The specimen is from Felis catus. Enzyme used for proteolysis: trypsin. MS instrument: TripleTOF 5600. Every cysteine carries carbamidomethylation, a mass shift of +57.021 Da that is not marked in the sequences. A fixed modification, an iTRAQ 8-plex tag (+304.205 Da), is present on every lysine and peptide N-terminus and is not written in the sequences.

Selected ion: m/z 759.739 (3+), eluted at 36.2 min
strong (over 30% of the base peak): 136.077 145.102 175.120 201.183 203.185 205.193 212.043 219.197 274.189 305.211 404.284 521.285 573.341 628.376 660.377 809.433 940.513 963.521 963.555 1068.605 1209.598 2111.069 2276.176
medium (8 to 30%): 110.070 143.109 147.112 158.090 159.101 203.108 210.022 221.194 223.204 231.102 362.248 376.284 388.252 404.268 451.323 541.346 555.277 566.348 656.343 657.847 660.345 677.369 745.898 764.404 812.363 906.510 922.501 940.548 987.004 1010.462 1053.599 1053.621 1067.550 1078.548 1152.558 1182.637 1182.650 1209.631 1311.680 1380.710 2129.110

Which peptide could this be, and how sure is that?
TDKDMDGFVSGLEVR - secure, 99%

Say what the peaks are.
158.090 y1-NH3
175.120 y1
274.189 y2
521.285 b2
573.341 y5
657.847 b6²⁺
660.377 y6
809.433 b9²⁺
906.510 y8
963.521 y9
1068.605 b4
1078.548 y10
1182.637 b5-NH3
1209.598 y11

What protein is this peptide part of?
Epidermal growth factor receptor pathway substrate 15 (EPS15, A0ABI7Z131), residues 272 to 286.

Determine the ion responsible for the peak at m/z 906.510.
The annotation at m/z 906.510 is y8, which stands for the last 8 residues (FVSGLEVR), charge 1+.